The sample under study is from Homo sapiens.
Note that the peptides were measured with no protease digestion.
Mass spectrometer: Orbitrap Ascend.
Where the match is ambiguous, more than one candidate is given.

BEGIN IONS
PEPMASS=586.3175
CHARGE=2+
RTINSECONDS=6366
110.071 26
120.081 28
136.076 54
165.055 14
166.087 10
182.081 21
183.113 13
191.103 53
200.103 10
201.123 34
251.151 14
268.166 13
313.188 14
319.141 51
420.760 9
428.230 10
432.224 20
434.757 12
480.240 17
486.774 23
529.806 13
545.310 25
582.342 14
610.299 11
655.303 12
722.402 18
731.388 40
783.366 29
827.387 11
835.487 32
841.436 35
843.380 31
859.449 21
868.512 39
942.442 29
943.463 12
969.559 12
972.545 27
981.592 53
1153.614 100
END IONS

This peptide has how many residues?
Residues: 9.

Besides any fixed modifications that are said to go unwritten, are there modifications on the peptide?
No, there is none to report.

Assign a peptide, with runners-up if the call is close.
QAIQWILHY (confidence 0.99)

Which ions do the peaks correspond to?
136.076 → imm Y
319.141 → y2
731.388 → y5
835.487 → b7-H2O
110.071 → imm H
545.310 → y4
486.774 → y7++
859.449 → y6
182.081 → y1
432.224 → y3
722.402 → b6-H2O
313.188 → b3
610.299 → b5-NH3
200.103 → b2
428.230 → int(IQW)

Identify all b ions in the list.
b2 and b3.